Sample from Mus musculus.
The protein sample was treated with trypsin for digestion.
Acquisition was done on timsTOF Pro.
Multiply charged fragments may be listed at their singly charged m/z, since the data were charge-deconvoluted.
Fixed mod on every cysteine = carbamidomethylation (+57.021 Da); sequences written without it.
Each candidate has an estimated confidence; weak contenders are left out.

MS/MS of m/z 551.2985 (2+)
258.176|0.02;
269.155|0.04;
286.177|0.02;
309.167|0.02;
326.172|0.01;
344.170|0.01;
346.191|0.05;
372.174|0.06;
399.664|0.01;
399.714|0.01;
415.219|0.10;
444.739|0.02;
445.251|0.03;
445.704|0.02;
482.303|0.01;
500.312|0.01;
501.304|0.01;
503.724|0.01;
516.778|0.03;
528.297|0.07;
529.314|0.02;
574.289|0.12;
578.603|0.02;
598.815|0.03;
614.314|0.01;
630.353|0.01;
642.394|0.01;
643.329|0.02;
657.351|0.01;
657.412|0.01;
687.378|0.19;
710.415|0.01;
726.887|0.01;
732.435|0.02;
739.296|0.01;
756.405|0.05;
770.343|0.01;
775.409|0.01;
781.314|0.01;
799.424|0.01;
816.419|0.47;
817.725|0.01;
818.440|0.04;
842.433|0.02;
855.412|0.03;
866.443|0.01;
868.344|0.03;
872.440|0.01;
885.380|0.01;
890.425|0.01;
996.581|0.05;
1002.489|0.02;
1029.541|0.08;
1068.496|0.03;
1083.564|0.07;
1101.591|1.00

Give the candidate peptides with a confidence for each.
AK[+86.0368]EIEVGGGR
Confidence: 0.90
Not ruled out: -

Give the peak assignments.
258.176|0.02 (a2);
269.155|0.04 (b2-NH3);
286.177|0.02 (b2);
309.167|0.02 (?);
326.172|0.01 (?);
344.170|0.01 (?);
346.191|0.05 (?);
372.174|0.06 (int EIE);
399.664|0.01 (?);
399.714|0.01 (y8-H2O 2+);
415.219|0.10 (b3);
444.739|0.02 (?);
445.251|0.03 (y5);
445.704|0.02 (?);
482.303|0.01 (?);
500.312|0.01 (?);
501.304|0.01 (?);
503.724|0.01 (?);
516.778|0.03 (?);
528.297|0.07 (b4);
529.314|0.02 (?);
574.289|0.12 (y6);
578.603|0.02 (?);
598.815|0.03 (?);
614.314|0.01 (?);
630.353|0.01 (?);
642.394|0.01 (?);
643.329|0.02 (?);
657.351|0.01 (b5);
657.412|0.01 (?);
687.378|0.19 (y7);
710.415|0.01 (?);
726.887|0.01 (?);
732.435|0.02 (?);
739.296|0.01 (?);
756.405|0.05 (b6);
770.343|0.01 (?);
775.409|0.01 (?);
781.314|0.01 (?);
799.424|0.01 (?);
816.419|0.47 (y8);
817.725|0.01 (?);
818.440|0.04 (?);
842.433|0.02 (?);
855.412|0.03 (?);
866.443|0.01 (?);
868.344|0.03 (?);
872.440|0.01 (?);
885.380|0.01 (?);
890.425|0.01 (?);
996.581|0.05 (?);
1002.489|0.02 (?);
1029.541|0.08 (?);
1068.496|0.03 (?);
1083.564|0.07 (?);
1101.591|1.00 (precursor)

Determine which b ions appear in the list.
b2, b3, b4, b5 and b6.

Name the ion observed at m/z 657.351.
Ion b5 is the peak at m/z 657.351: the first 5 residues (AKEIE), charge 1+.

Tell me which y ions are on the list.
y5, y6, y7 and y8.

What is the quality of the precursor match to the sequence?
Calculated m/z 551.2986 implies an error of -0.1 ppm.